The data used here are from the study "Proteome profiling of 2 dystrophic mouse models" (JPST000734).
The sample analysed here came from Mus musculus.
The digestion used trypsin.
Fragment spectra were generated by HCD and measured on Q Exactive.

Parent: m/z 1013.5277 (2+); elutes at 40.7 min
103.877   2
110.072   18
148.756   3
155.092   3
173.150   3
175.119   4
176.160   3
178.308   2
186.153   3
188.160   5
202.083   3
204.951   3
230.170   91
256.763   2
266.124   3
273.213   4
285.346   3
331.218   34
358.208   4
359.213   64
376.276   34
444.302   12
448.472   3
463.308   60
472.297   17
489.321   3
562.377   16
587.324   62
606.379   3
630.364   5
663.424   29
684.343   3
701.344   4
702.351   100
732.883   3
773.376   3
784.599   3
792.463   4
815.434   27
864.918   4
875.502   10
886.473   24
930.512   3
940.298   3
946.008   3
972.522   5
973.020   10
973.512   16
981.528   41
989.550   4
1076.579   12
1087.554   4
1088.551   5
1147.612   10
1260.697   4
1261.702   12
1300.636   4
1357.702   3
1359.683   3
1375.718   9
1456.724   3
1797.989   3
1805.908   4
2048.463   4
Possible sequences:
  [TMT6plex]-EIDDLASNM[Oxidation]ETVSK[TMT6plex] (confident, 99%)
Mods: a TMT 6/10/11-plex tag on the N-terminus, oxidation on M9 and a TMT 6/10/11-plex tag on K14
Share of listed intensity explained: 81%
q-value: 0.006
Source protein: Myosin-4 (Myh4, Q5SX39)
Position in protein: 1231-1244
Neutral mass: 2025.041 Da
Cleavage: one end was not made by the enzyme
Interpreted peaks:
y_1: 376.276
y_2: 463.308
y_3: 562.377
y_4: 663.424
y_5: 792.463
b_1: 359.213
b_2: 472.297
b_3: 587.324
b_4: 702.351
b_5: 815.434
b_6: 886.473
b_7: 973.512
b_8: 1087.554
y_6-CH4SO: 875.502
y_7-CH4SO: 989.550
y_8-CH4SO: 1076.579
y_9-CH4SO: 1147.612
y_10-CH4SO: 1260.697
y_11-CH4SO: 1375.718
b_4-H2O: 684.343
a_1: 331.218
a_2: 444.302
parent-CH4SO^2: 981.528
int SN: 202.083
tag ion: 230.170
b_8 isotope: 1088.551